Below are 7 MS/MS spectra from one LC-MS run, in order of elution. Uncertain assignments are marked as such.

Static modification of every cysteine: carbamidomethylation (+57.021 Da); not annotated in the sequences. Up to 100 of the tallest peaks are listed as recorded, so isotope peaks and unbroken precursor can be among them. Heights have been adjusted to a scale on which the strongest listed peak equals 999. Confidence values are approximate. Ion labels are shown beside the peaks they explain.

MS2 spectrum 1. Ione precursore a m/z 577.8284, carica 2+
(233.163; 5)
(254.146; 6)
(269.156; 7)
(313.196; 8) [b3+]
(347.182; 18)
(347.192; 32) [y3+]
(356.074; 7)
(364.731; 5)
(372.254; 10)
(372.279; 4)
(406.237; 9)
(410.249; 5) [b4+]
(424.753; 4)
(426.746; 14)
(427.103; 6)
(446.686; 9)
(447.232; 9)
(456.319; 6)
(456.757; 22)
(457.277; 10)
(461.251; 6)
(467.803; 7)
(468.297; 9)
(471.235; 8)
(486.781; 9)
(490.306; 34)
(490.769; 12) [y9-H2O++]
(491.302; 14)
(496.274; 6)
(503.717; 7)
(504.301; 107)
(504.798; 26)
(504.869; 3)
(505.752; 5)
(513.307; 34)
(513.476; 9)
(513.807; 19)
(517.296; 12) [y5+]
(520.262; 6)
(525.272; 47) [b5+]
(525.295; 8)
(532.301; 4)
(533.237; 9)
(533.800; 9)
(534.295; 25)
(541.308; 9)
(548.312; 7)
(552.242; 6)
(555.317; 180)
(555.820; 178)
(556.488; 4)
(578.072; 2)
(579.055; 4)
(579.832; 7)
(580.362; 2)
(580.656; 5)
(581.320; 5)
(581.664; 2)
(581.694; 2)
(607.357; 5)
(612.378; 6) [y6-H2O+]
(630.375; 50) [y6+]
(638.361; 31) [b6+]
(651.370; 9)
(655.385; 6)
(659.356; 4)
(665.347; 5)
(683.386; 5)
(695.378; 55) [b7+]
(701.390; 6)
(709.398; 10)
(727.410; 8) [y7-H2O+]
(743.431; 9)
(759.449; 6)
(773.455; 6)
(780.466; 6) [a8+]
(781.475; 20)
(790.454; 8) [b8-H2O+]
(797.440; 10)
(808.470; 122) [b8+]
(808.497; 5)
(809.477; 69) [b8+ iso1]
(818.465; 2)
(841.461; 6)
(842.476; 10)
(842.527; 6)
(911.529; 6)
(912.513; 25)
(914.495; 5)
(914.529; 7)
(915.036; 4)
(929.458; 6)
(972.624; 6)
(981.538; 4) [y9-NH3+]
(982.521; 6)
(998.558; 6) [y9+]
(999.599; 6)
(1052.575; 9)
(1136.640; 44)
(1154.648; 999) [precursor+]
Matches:
- GVRPDLGLKEA: 90%
Calculated mass: 1153.6455 Da
Explained intensity: 56%
Source protein: Large ribosomal subunit protein bL12 (rplL, B8GZW2)

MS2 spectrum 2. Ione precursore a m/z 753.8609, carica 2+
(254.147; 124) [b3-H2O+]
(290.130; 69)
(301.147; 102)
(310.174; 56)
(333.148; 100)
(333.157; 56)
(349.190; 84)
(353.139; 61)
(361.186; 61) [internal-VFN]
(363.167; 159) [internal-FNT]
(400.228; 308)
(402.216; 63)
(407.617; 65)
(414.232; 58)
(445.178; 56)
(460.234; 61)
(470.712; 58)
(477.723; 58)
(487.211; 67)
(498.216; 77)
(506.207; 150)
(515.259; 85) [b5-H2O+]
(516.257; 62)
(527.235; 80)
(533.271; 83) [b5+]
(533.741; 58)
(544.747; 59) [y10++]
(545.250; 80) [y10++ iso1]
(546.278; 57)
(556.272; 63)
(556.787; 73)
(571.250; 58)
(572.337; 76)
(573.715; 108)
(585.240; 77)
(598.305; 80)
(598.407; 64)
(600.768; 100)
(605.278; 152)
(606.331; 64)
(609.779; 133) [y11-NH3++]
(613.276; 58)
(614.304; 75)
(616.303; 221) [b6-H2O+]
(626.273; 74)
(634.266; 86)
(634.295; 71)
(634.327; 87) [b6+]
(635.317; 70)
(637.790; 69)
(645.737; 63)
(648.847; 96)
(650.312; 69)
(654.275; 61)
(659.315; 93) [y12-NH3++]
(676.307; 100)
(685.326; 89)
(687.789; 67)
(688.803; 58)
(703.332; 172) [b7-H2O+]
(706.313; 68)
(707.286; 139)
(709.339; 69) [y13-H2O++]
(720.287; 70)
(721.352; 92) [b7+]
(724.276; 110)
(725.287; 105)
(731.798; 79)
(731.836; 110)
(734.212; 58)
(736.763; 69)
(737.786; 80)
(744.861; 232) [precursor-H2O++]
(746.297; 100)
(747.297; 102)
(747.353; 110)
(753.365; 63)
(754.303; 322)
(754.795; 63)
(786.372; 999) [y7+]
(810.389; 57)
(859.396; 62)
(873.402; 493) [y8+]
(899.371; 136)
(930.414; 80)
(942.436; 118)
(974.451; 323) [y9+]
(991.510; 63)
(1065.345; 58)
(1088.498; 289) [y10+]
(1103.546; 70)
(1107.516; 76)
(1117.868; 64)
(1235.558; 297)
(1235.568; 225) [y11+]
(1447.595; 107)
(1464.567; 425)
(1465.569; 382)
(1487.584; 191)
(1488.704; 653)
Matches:
- ATVFNTSPADQ(deam)AQR: 45%
- ATVFNTSPADQAQ(deam)R: 40%
The site of the modification is ambiguous.
Source protein: 1-(5-phosphoribosyl)-5-[(5-phosphoribosylamino)methylideneamino] imidazole-4-carboxamide isomerase (hisA, Q9A230)

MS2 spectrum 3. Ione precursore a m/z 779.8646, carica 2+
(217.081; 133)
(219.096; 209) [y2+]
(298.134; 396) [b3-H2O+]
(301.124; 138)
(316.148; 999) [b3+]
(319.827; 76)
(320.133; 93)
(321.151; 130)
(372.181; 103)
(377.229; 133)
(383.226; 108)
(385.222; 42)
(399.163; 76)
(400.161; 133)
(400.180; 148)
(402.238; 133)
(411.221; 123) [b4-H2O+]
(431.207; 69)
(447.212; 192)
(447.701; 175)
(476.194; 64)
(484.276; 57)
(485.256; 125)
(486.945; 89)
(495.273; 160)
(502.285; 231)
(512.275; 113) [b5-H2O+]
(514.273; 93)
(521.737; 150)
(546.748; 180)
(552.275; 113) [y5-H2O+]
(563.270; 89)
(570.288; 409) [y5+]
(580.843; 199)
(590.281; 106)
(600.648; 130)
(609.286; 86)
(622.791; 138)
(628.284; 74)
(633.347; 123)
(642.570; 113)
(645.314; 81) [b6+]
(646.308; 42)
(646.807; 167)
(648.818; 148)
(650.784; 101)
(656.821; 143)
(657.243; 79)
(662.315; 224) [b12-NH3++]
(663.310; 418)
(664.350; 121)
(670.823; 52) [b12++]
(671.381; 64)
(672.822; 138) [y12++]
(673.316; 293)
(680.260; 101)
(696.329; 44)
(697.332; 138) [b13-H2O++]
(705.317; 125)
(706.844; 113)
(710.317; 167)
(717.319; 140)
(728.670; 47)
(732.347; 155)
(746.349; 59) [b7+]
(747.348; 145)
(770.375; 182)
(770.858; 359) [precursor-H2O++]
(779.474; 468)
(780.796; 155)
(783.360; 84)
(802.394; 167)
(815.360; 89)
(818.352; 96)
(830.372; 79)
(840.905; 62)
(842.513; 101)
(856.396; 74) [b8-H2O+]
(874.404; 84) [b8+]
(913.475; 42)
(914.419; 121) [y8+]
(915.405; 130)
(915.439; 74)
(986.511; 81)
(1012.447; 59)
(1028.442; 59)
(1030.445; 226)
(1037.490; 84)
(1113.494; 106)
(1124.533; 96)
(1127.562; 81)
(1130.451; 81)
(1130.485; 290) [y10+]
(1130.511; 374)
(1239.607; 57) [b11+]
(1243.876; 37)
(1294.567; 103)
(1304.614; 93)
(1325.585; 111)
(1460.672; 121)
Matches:
- VDTLTDTQDHLTAE: 99%
Calculated mass: 1557.7158 Da
Explained intensity: 28%
Source protein: Type I restriction-modification system specificity subunit (CCNA_00657, A0A0H3C7H7)

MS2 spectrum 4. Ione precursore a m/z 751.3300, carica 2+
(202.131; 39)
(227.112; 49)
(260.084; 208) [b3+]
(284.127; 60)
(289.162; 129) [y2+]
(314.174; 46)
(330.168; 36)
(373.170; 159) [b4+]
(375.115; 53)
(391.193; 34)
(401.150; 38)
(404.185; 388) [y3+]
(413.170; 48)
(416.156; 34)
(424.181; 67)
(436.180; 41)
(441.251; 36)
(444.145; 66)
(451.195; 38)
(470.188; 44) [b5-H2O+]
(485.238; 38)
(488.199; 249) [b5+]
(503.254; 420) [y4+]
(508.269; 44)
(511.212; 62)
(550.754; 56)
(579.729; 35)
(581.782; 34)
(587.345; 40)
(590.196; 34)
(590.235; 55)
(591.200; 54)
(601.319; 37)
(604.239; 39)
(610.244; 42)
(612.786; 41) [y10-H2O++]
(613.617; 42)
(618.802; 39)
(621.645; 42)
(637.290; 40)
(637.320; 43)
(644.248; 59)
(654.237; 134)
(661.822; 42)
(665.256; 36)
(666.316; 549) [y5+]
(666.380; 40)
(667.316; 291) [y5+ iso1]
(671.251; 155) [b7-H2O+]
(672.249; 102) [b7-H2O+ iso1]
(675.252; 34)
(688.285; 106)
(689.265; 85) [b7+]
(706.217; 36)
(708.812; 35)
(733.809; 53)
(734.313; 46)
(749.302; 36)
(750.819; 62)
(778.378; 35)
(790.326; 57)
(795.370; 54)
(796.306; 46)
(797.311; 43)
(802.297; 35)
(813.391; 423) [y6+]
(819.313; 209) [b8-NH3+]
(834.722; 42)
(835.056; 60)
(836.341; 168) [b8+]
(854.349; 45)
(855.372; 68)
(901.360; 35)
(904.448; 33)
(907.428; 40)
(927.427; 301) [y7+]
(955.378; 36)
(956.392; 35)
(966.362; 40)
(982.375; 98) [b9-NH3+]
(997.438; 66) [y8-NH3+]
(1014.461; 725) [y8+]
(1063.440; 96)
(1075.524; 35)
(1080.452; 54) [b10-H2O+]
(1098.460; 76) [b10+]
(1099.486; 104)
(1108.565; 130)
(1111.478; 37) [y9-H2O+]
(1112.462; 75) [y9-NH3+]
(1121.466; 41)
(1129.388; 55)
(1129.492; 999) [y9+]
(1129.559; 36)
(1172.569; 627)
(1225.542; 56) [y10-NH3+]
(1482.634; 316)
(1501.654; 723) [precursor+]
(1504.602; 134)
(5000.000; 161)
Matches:
- SGDLDSNFYVN(deam)NR: 95%
Calculated mass: 1500.6481 Da
Explained intensity: 60%
Source protein: TonB dependent receptor (CCNA_03615, A0A0H3CDK2)

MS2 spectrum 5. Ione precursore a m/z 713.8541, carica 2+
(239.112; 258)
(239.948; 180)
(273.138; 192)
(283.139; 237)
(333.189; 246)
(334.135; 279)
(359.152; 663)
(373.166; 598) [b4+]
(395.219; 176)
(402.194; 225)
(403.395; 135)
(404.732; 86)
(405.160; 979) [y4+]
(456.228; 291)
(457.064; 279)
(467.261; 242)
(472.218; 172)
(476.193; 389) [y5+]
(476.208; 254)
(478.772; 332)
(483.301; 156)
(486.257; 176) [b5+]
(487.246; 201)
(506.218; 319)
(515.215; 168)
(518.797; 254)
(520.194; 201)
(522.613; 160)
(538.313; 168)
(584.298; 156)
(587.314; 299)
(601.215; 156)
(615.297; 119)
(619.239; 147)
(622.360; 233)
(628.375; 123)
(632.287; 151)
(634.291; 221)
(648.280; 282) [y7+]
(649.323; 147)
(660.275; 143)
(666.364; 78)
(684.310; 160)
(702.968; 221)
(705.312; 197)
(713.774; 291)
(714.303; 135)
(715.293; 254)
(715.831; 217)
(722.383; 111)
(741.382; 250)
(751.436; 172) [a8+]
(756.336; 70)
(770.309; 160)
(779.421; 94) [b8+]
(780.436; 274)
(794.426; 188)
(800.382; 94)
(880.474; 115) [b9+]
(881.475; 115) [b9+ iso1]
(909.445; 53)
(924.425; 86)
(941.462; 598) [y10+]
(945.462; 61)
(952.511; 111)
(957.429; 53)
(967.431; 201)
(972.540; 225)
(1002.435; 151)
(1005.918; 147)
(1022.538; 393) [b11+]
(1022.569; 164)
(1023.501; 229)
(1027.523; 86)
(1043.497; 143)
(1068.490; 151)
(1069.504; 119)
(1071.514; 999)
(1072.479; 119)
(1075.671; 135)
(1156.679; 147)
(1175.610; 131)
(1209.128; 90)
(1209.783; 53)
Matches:
- TGVDLPPVTAAPSSD: 85%
Calculated mass: 1425.6987 Da
Explained intensity: 22%
Source protein: Probable glycine dehydrogenase (decarboxylating) subunit 2 (gcvPB, Q9A354)

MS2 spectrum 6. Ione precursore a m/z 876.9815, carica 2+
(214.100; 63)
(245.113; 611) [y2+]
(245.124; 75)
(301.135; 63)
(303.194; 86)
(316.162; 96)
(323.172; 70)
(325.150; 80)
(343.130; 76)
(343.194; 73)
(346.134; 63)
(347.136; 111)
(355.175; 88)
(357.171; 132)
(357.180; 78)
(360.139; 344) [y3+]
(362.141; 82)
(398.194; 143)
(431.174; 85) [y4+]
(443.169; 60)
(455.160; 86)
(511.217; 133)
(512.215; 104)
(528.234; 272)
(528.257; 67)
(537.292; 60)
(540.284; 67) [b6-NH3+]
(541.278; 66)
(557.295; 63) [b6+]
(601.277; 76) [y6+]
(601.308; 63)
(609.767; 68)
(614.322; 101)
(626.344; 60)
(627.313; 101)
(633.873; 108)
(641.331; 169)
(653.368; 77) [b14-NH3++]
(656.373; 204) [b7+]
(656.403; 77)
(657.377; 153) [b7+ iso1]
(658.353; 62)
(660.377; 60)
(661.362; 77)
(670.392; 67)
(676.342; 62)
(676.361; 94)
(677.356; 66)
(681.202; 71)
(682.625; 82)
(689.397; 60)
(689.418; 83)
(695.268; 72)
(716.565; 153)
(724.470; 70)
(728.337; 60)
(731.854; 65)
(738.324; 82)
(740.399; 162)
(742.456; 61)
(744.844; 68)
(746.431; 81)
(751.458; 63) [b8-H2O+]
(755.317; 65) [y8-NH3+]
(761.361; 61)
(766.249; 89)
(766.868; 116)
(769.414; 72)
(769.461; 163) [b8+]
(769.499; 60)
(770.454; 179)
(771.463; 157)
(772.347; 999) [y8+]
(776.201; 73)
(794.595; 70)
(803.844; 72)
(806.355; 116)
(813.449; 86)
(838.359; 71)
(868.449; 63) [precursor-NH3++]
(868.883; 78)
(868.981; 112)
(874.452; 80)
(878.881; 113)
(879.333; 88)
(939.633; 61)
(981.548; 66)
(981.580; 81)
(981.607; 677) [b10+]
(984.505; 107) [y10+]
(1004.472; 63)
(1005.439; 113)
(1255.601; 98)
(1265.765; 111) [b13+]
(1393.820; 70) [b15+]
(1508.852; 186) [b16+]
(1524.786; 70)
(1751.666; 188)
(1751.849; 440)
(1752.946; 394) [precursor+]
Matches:
- AGSVNKVILVGNLGADPE: 99%
Calculated mass: 1751.9418 Da
Explained intensity: 38%
Source protein: Single-stranded DNA-binding protein (ssb, Q9A894)

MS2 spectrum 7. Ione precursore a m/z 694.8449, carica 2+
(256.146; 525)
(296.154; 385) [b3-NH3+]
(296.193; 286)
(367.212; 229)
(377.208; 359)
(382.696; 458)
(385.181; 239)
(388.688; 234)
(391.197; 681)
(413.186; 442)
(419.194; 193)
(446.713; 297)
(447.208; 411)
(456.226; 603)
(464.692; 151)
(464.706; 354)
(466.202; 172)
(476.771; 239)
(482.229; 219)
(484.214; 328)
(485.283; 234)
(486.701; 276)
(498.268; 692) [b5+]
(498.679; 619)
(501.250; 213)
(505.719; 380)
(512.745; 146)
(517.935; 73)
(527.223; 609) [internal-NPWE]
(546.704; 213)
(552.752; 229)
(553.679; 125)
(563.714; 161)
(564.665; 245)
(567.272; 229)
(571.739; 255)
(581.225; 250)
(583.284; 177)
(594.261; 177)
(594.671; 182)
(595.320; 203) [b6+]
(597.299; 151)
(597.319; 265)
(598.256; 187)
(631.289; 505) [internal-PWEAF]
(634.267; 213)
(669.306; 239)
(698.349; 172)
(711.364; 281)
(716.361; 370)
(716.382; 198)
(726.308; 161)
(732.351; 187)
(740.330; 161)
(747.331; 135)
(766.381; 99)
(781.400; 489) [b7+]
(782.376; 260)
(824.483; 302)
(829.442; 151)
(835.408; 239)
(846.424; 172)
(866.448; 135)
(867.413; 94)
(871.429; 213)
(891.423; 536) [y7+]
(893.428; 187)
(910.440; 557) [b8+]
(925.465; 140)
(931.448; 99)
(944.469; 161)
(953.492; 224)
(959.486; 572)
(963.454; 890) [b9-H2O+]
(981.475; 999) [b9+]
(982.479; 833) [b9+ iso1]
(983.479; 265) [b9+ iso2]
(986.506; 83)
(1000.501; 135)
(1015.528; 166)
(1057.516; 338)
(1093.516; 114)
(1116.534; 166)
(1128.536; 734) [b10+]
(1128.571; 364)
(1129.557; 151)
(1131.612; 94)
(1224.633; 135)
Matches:
- QALANPWEAFLE: 99%
Calculated mass: 1387.6772 Da
Explained intensity: 30%
Source protein: 30S ribosomal protein S1 (CCNA_03702, A0A0H3CCW5)

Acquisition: Sampled organism(s): Caulobacter vibrioides NA1000. Conditions of this sample: strain: NA1000; medium: PYE. The protease here was trypsin. The peptides were measured on timsTOF Pro.